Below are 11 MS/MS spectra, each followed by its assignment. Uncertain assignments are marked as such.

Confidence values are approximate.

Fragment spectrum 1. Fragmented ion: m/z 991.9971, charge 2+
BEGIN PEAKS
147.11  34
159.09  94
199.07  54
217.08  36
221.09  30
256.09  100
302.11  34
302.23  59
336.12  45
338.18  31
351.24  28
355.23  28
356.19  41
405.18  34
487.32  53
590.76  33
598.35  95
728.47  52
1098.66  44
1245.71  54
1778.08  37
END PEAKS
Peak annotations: y(1) at 147.11, y(4) at 487.32, y(6) at 728.47, y(9) at 1098.66, y(10) at 1245.71, b(2) at 217.08, y(5)-NH3 at 598.35, b(2)-H2O at 199.07, b(3)-H2O at 256.09, GY internal at 221.09, DW internal at 302.11, GYD internal at 336.12, QLL internal at 355.23, LQN internal at 356.19, FEQ internal at 405.18, imm. W at 159.09
ID: DTGYDWFEQLLQNLLK
Conf.: probable
PTMs: none
Matched intensity: 81%
Species: Homo sapiens
Neutral mass: 1981.980 Da

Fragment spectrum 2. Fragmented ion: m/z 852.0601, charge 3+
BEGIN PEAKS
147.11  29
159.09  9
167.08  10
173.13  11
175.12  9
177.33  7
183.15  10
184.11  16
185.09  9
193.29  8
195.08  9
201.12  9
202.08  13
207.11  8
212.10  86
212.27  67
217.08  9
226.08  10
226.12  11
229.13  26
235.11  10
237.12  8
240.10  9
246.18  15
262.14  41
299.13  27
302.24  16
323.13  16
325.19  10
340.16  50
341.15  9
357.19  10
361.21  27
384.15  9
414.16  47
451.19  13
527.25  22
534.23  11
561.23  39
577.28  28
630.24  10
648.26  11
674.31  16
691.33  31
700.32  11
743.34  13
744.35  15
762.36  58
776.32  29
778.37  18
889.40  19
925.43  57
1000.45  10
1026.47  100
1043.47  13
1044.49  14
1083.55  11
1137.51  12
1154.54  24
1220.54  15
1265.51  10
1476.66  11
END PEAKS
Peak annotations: y(1) at 147.11, y(2) at 262.14, y(3) at 361.21, y(5) at 577.28, y(6) at 691.33, y(7) at 762.36, y(8) at 925.43, y(9) at 1026.47, y(10) at 1154.54, b(3) at 325.19, b(5) at 527.25, b(6) at 674.31, b(8) at 889.40, y(7)-H2O at 744.35, y(10)-NH3 at 1137.51, y(13)-NH3 at 1476.66, b(7)-H2O at 743.34, b(10)-H2O at 1043.47, a(2) at 183.15, PN-CO internal at 184.11, NS internal at 202.08, FS-CO internal at 207.11, PN internal at 212.10, SE internal at 217.08, FS internal at 235.11, PNS internal at 299.13, PNQ internal at 340.16, PNSD internal at 414.16, PNSDF internal at 561.23, PNSDFS internal at 648.26
ID: LPNSDFSQATPNQQTYANSEVDK
Conf.: secure
PTMs: none
Matched intensity: 66%
Species: Homo sapiens
Neutral mass: 2553.158 Da

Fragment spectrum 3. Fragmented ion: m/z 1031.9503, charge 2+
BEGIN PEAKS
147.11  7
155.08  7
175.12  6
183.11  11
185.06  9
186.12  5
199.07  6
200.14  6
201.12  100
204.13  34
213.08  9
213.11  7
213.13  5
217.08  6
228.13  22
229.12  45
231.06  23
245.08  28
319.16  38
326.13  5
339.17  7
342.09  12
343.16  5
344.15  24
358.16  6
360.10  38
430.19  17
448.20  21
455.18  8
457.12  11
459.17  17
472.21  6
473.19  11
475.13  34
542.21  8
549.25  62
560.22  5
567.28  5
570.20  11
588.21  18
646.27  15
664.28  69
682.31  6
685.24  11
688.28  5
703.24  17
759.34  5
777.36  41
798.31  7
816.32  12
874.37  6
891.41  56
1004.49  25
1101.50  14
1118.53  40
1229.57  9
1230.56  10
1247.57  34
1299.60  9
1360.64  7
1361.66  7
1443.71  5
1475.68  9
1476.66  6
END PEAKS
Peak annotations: y(1) at 147.11, y(2) at 204.13, y(3) at 319.16, y(4) at 448.20, y(5) at 549.25, y(6) at 664.28, y(7) at 777.36, y(8) at 891.41, y(9) at 1004.49, y(10) at 1118.53, y(11) at 1247.57, y(12) at 1360.64, y(13) at 1475.68, b(2) at 229.12, b(3) at 344.15, b(4) at 459.17, b(5) at 588.21, b(6) at 703.24, b(7) at 816.32, y(2)-H2O at 186.12, y(4)-H2O at 430.19, y(6)-H2O at 646.27, y(8)-NH3 at 874.37, y(10)-NH3 at 1101.50, y(11)-H2O at 1229.57, y(11)-NH3 at 1230.56, b(3)-H2O at 326.13, b(5)-H2O at 570.20, b(6)-H2O at 685.24, b(7)-H2O at 798.31, a(2) at 201.12, a(5) at 560.22, DT-H2O internal at 199.07, NL-CO internal at 200.14, DT internal at 217.08, NL internal at 228.13, DD internal at 231.06, DE internal at 245.08, DDE-H2O internal at 342.09, NLD internal at 343.16, EDL internal at 358.16, DDE internal at 360.10, DLEN internal at 472.21, LDDE internal at 473.19, DDED internal at 475.13
ID: DLDDEDLENLNLDTEDGK
Conf.: secure
PTMs: none
Matched intensity: 88%
Species: Homo sapiens
Neutral mass: 2061.886 Da

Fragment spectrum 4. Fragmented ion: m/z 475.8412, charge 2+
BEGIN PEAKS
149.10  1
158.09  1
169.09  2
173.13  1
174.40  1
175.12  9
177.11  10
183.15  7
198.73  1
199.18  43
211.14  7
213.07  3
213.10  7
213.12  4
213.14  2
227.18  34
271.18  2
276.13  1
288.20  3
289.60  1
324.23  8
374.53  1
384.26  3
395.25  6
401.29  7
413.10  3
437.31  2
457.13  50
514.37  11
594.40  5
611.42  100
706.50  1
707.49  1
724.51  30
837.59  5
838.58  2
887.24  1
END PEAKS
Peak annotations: y(1) at 175.12, y(2) at 288.20, y(3) at 401.29, y(4) at 514.37, y(5) at 611.42, y(6) at 724.51, y(7) at 837.59, b(2) at 227.18, b(4) at 437.31, y(1)-NH3 at 158.09, y(2)-NH3 at 271.18, y(3)-NH3 at 384.26, y(5)-NH3 at 594.40, y(6)-NH3 at 707.49, a(2) at 199.18, LP-CO internal at 183.15, LP internal at 211.14, LLP internal at 324.23
ID: LLLPLLLR
Conf.: secure
PTMs: none
Matched intensity: 74%
Neutral mass: 949.668 Da

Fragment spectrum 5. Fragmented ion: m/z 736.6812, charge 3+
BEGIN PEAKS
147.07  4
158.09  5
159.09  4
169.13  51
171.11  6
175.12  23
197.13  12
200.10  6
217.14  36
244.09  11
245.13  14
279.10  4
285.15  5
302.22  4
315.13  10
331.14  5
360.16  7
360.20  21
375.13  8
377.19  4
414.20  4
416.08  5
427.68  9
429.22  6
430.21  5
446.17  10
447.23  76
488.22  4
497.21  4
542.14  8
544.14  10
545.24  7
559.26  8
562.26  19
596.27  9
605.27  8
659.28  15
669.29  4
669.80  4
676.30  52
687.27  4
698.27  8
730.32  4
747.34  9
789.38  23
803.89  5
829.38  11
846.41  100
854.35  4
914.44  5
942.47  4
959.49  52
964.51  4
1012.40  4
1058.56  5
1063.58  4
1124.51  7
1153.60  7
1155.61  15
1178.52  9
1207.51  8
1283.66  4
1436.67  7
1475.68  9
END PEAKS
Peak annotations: y(1) at 175.12, b(4) at 488.22, b(8) at 846.41, b(9) at 959.49, b(11) at 1155.61, y(1)-NH3 at 158.09, b(8)-NH3 at 829.38, b(9)-NH3 at 942.47
ID: (+42.01)-M(+15.99)AQVAVSTLPVEEESSSETR
Conf.: uncertain
Neutral mass: 2207.022 Da

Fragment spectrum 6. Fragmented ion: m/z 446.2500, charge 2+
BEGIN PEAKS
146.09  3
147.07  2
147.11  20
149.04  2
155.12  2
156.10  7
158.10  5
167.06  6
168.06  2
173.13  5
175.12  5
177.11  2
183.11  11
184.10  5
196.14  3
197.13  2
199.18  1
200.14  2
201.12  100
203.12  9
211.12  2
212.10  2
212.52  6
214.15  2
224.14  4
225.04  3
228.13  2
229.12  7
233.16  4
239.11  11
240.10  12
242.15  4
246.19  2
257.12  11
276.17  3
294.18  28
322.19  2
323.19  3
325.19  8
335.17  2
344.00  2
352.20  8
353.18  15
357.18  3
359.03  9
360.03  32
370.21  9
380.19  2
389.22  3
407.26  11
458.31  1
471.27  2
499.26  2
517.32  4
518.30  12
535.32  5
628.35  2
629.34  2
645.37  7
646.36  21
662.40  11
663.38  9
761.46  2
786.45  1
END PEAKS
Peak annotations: y(1) at 147.11, y(2) at 294.18, y(3) at 407.26, y(4) at 535.32, y(5) at 663.38, b(2) at 229.12, b(3) at 357.18, y(2)-H2O at 276.17, y(4)-NH3 at 518.30, y(5)-NH3 at 646.36, a(2) at 201.12, LQ-CO internal at 214.15, LQ internal at 242.15, QQ internal at 257.12, LQQ internal at 370.21, QLF internal at 389.22
ID: DLQQLFK
Conf.: secure
PTMs: none
Matched intensity: 51%
Species: Homo sapiens
Neutral mass: 890.485 Da

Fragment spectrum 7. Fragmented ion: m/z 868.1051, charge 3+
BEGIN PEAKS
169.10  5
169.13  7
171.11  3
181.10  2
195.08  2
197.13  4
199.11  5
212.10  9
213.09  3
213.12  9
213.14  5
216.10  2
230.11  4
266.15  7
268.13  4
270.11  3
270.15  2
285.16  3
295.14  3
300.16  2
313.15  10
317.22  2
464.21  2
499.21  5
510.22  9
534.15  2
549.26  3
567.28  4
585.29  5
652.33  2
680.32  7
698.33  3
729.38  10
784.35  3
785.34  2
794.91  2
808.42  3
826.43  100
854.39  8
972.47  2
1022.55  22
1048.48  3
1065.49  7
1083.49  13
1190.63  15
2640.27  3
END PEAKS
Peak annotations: b(2) at 199.11, b(14)(2+) at 826.43, b(2)-H2O at 181.10, a(2) at 171.11
ID: TPKDFFTNHTLVLHVARSEM(+15.99)DK
Conf.: outside chance
Other contenders: TAPAQPRAASAPPTDRSPQSPSQGAR (outside chance)
Neutral mass: 2601.293 Da

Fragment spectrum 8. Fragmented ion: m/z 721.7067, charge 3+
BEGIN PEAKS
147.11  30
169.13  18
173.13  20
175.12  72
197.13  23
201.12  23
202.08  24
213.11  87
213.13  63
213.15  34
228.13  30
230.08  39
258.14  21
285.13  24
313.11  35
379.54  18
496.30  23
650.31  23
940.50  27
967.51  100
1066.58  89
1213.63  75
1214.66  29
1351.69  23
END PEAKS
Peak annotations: y(1) at 175.12, y(4) at 496.30, y(9) at 967.51, y(10) at 1066.58, b(2) at 230.08, b(3)-H2O at 313.11, a(2) at 202.08, VQ internal at 228.13, HF internal at 285.13
ID: NDTAAVQLHFVSGNNVLAHR
Conf.: probable
PTMs: none
Matched intensity: 46%
Species: Homo sapiens
Neutral mass: 2162.098 Da

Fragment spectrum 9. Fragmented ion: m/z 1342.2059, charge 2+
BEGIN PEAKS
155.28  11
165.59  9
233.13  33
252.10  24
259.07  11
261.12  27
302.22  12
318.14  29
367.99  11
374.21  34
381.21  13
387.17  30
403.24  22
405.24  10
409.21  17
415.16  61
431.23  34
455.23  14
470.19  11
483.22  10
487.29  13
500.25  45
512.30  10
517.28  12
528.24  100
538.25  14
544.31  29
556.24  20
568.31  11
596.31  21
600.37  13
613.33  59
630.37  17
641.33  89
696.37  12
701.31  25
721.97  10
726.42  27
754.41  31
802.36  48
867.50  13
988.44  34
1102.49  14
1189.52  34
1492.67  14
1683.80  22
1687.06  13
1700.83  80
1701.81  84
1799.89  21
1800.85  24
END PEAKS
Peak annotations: y(3) at 409.21, y(4) at 538.25, y(5) at 701.31, y(6) at 802.36, y(7) at 988.44, y(8) at 1102.49, y(9) at 1189.52, y(14) at 1700.83, y(15) at 1799.89, y(14)-NH3 at 1683.80, b(5)-NH3 at 528.24, b(6)-NH3 at 641.33, b(7)-NH3 at 754.41, b(8)-NH3 at 867.50, GPY internal at 318.14, PYL internal at 374.21, GPYL internal at 431.23, PYLI internal at 487.29, PLSTL internal at 512.30
ID: LNGPYLIIVPLSTLSNWTYEFDK
Conf.: probable
PTMs: none
Matched intensity: 48%
Species: Homo sapiens
Neutral mass: 2682.397 Da

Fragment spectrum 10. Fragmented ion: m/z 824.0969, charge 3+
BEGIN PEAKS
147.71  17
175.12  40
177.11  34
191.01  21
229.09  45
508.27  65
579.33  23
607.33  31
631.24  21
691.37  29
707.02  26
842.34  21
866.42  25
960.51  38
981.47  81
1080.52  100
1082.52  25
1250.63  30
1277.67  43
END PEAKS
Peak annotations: y(1) at 175.12, y(3) at 508.27, y(4) at 607.33, y(6) at 866.42, y(7) at 981.47, y(8) at 1080.52, y(10) at 1250.63, b(6) at 691.37, b(12) at 1277.67, b(9)-H2O at 960.51
ID: ELHPTLLSSLEGIVDQMVWFR
Conf.: probable
PTMs: none
Matched intensity: 67%
Species: Homo sapiens
Neutral mass: 2469.269 Da

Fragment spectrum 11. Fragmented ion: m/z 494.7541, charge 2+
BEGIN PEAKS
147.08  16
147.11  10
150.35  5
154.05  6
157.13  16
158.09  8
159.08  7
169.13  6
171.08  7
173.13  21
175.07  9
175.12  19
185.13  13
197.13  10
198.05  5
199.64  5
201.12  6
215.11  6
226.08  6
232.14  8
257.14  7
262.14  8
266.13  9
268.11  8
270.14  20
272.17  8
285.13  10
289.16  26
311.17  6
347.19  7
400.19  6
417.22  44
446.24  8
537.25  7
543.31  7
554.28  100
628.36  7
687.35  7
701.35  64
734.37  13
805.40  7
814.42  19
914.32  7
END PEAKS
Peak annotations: y(1) at 175.12, y(2) at 232.14, y(3) at 289.16, y(4) at 417.22, y(5) at 554.28, y(6) at 701.35, y(7) at 814.42, b(2) at 175.07, y(1)-NH3 at 158.09, y(2)-NH3 at 215.11, y(4)-NH3 at 400.19, y(5)-NH3 at 537.25, b(3)-H2O at 270.14, a(2) at 147.08, SL-CO internal at 173.13, SL internal at 201.12, FH-CO internal at 257.14, HQ internal at 266.13, FH internal at 285.13
ID: SSLFHQGGR
Conf.: probable
PTMs: none
Matched intensity: 68%
Species: Homo sapiens
Neutral mass: 987.494 Da

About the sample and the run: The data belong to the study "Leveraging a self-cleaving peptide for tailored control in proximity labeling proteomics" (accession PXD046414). Sample species: Homo sapiens. Proteolysis: trypsin. The instrument used was Q Exactive HF. The peak lists were processed by MaxQuant, which moves fragments of known charge to their 1+ m/z.